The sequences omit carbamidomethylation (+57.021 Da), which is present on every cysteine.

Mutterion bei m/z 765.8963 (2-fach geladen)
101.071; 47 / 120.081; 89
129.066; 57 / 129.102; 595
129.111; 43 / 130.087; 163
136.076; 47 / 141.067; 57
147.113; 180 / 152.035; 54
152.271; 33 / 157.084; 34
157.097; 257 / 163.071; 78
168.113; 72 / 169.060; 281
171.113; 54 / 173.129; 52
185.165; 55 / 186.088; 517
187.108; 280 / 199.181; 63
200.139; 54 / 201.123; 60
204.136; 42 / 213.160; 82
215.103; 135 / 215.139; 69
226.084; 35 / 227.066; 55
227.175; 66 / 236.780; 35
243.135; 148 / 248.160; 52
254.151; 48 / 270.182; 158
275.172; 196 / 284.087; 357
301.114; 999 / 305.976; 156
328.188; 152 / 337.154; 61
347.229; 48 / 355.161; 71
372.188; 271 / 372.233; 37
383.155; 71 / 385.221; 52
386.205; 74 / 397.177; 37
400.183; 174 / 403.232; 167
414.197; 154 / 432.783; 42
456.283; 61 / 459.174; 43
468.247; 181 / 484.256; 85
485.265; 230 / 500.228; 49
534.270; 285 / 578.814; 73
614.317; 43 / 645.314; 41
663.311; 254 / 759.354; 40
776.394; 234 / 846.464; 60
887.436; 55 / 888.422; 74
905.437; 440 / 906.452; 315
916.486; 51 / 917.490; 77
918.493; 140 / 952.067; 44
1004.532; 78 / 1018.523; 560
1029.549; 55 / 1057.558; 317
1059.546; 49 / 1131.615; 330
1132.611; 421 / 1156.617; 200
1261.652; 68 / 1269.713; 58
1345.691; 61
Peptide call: GQDVLLEIEMQGAK
Confidence in the match: 0.99
Mods: none; Monoisotopic mass: 1529.7759 Da; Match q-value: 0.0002; Taxon: Clostridioides difficile; Precursor neutral mass: 1529.778 Da
Interpreted peaks:
m/z 101.07: Q immonium
m/z 129.07: int GA
m/z 129.10: y1-H2O
m/z 130.09: y1-NH3
m/z 147.11: y1
m/z 169.06: b2-NH3
m/z 185.17: int VL-CO
m/z 186.09: b2
m/z 187.11: int DV-CO
m/z 199.18: int LL-CO
m/z 200.14: y2-H2O
m/z 201.12: y2-NH3
m/z 213.16: int VL
m/z 215.10: int DV
m/z 215.14: int LE-CO
m/z 227.18: int LL
m/z 243.14: int LE
m/z 275.17: y3
m/z 284.09: b3-NH3
m/z 301.11: b3
m/z 328.19: int DVL
m/z 372.19: a4
m/z 383.16: b4-NH3
m/z 385.22: y4-H2O
m/z 386.21: y4-NH3
m/z 400.18: b4
m/z 403.23: y4
m/z 534.27: y5
m/z 663.31: y6
m/z 776.39: y7
m/z 887.44: y8-H2O
m/z 888.42: y8-NH3
m/z 905.44: y8
m/z 1018.52: y9
m/z 1131.62: y10
m/z 1132.61: y10+i
m/z 1345.69: y12

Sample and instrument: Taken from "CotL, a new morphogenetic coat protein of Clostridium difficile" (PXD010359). Sample species: Clostridioides difficile 630. Proteolytic enzyme: trypsin. These are HCD spectra acquired on Q Exactive HF.